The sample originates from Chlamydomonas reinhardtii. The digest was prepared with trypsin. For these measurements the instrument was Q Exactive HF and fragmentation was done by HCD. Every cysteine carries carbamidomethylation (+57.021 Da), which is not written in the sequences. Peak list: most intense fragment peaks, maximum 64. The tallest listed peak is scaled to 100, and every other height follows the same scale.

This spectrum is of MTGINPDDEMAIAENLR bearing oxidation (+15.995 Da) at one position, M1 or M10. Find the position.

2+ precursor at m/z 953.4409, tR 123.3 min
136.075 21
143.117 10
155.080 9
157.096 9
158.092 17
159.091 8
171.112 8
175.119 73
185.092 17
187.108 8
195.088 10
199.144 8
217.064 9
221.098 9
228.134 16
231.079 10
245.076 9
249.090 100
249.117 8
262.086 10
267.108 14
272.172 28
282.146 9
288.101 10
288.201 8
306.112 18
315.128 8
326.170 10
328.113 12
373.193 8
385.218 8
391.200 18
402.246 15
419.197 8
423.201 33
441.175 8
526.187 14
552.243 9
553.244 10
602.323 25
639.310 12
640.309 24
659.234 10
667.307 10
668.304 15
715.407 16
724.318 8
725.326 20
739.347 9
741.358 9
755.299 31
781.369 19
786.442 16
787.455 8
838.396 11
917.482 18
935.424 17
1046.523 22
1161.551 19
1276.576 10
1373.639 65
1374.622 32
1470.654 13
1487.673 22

Fits M1, not M10: b2 at 249.090, y9 at 1046.523 and y12 at 1373.639. M(+15.99)TGINPDDEMAIAENLR, modified at M1.

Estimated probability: 99%
Annotation:
249.090 b2
175.119 y1
1373.639 y12
602.323 y5
1046.523 y9
1487.673 y13
1161.551 y10
391.200 a4
917.482 y8
306.112 b3
185.092 b2-CH4SO
158.092 y1-NH3
786.442 y7
228.134 int(IN)
715.407 y6
402.246 y3
1470.654 y13-NH3
328.113 int(PDD)
659.234 int(PDDEMA)
288.101 b3-H2O
1276.576 y11
231.079 b2-H2O
143.117 int(GI-CO)
221.098 a2
245.076 int(DE)
171.112 int(GI)
419.197 b4
288.201 y2
385.218 y3-NH3
315.128 int(AEN)